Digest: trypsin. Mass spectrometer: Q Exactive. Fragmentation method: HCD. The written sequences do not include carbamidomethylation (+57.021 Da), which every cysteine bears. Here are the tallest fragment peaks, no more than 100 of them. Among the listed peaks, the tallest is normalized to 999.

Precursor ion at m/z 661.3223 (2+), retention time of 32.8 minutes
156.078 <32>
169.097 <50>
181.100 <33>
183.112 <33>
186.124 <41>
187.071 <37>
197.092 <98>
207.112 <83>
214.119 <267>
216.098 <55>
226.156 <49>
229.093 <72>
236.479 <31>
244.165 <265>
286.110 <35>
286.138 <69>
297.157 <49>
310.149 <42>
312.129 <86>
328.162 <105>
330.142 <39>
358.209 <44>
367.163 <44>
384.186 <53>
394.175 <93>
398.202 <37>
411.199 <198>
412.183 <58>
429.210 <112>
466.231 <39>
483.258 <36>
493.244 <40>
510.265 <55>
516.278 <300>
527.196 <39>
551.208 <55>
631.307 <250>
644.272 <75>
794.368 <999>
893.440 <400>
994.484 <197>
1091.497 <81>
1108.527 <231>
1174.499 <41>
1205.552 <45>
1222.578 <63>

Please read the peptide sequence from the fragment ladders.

A neutral mass of 1320.630 Da follows from the precursor at m/z 661.3223 with charge 2+.

Starting from water plus a proton (19.018), the y series reads from the C-terminus:
y2 244.165: +225.147 = a gap, perhaps K + P
y3 358.209: +114.044 = N
y5 516.278: +158.069 = a gap, perhaps A + S, or G + T
y6 631.307: +115.029 = D
y7 794.368: +163.061 = Y
y8 893.440: +99.072 = V
y9 994.484: +101.044 = T
y10 1108.527: +114.043 = N
y11 1222.578: +114.051 = N
Going from the last y ion to the whole peptide (MH+): 99.06 = V

b series, reading in from the N-terminus, initial value a proton (1.007):
b2 214.119: +213.112 = a gap, perhaps G + R, or N + V
b3 328.162: +114.043 = N
b4 429.210: +101.048 = T

What the steps support is VNNTVYD<158.069>N<225.147>; they leave the rest open.

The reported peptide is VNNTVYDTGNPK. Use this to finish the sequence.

TG weighs 158.069, for the gap of 158.069.
PK weighs 225.148, for the gap of 225.147.
The whole peptide comes to 1320.631 Da, against 1320.630 measured.

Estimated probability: 99%
Fragment assignments: 186.124 a2; 197.092 b2-NH3; 214.119 b2; 216.098 internal NT; 226.156 y2-H2O; 229.093 internal NN; 244.165 y2; 310.149 b3-H2O; 312.129 internal NNT-H2O; 328.162 b3; 330.142 internal NNT; 358.209 y3; 398.202 y4-NH3; 411.199 b4-H2O; 412.183 b4-NH3; 429.210 b4; 510.265 b5-H2O; 516.278 y5; 631.307 y6; 794.368 y7; 893.440 y8; 994.484 y9; 1091.497 y10-NH3; 1108.527 y10; 1205.552 y11-NH3; 1222.578 y11